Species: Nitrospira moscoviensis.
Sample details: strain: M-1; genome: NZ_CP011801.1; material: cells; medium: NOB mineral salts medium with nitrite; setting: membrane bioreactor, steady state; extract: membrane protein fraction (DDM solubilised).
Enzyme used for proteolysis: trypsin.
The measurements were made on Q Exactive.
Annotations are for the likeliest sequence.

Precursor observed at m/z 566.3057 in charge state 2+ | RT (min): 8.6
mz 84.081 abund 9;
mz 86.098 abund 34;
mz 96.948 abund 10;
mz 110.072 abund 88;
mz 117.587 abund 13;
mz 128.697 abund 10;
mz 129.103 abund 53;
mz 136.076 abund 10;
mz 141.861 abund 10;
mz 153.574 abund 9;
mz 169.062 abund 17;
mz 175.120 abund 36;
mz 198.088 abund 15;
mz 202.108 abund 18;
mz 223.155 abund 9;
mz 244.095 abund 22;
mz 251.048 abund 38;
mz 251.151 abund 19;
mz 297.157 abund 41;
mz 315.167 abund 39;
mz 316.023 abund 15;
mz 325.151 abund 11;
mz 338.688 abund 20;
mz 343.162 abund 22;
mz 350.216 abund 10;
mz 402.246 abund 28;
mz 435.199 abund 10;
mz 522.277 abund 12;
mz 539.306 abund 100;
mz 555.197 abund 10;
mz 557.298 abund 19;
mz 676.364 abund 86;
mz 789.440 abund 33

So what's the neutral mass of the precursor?
Taking the proton mass 1.00728 off the m/z and then multiplying by 2 gives 1130.597 Da.

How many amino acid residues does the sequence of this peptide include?
The peptide has 10 residues.

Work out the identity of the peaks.
539.306 y4, 110.072 imm(H), 676.364 y5, 297.157 b6²⁺, 315.167 a4, 175.120 y1, 86.098 imm(L/I), 789.440 y6, 402.246 y3, 343.162 b4, 244.095 b3, 338.688 y5²⁺, 251.151 LH internal, 557.298 parent-H2O²⁺, 169.062 b2-H2O, 522.277 y4-NH3, 325.151 b4-H2O, 223.155 LH-CO internal

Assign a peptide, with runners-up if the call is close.
EGGVLHHNLR
Estimated confidence: confident

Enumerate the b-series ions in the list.
b3, b4 and b6.

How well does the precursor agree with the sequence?
We calculate m/z 566.3045, so the error is +2.1 ppm.

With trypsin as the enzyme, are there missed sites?
No missed sites.

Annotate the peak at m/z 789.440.
m/z 789.440: y6, the last 6 residues (LHHNLR), charge 1+.